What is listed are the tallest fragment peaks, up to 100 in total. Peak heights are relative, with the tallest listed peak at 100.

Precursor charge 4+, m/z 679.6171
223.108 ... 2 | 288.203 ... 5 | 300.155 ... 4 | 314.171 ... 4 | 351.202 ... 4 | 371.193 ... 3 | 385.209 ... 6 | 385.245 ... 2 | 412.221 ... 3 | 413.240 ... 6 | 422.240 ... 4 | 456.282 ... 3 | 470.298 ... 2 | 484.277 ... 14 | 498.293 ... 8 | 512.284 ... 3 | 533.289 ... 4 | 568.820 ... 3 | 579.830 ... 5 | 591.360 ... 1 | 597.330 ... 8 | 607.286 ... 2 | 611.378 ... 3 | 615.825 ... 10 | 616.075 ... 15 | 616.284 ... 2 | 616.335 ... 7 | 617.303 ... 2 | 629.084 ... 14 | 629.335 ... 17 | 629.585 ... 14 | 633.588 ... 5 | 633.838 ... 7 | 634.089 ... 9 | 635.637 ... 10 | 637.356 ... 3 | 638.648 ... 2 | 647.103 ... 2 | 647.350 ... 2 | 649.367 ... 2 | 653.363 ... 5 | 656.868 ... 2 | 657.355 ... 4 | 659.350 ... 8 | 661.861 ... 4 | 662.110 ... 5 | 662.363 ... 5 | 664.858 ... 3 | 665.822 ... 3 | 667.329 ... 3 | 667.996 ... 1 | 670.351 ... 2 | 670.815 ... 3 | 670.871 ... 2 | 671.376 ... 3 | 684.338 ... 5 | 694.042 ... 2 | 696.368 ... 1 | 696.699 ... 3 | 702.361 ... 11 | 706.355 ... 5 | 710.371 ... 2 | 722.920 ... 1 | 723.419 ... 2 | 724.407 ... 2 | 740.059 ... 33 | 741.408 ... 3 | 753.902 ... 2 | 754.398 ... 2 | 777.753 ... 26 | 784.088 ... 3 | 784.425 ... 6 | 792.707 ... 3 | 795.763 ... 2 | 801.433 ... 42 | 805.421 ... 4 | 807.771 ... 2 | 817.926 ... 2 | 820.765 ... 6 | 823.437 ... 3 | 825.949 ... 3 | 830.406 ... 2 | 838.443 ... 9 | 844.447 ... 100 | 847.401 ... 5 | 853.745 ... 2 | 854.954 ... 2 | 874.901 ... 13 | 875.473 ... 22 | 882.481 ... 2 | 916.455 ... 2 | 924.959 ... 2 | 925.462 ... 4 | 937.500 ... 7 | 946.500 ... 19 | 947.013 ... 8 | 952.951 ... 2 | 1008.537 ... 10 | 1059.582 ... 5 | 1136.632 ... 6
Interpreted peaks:
314.17 b3
385.21 b4
412.22 y6++
456.28 int VDKI
470.30 a5
498.29 b5
533.29 y8++
611.38 b6
633.59 y21++++
633.84 y21++++ iso1
634.09 y21++++ iso2
637.36 y5
659.35 y16+++
661.86 y22++++
662.11 y22++++ iso1
662.36 y22++++ iso2
702.36 y17+++
740.06 y18+++
777.75 y19+++
801.43 y20+++
805.42 y6-H2O
807.77 b21+++
823.44 y6
825.95 b15++
844.45 y21+++
947.01 b17++
Top hit: ALEALIENPKTQRGENKWVDKIY
Confidence in the match: 90%
Not ruled out: nothing close
Chemical formula: C122H195N33O37
Theoretical neutral mass: 2714.4392 Da
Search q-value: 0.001
Organism: Chlamydomonas reinhardtii
Residues the ladder does not order: N8-E15, N16-K17, V19-K21, I22-Y23

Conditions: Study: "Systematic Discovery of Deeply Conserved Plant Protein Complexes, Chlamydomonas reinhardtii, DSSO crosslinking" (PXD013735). The biological source of the sample is Chlamydomonas reinhardtii. Sample conditions: run type: fraction series; strain: UTEX 90; material: whole-cell native extract; treatment: DSSO crosslinking (0.5 mM, 1 hour); extract: size exclusion chromatography fraction of native extract; fraction: SEC fraction 14. The sample was digested using chymotrypsin. MS2 spectra: CID, acquired on Orbitrap Fusion Lumos.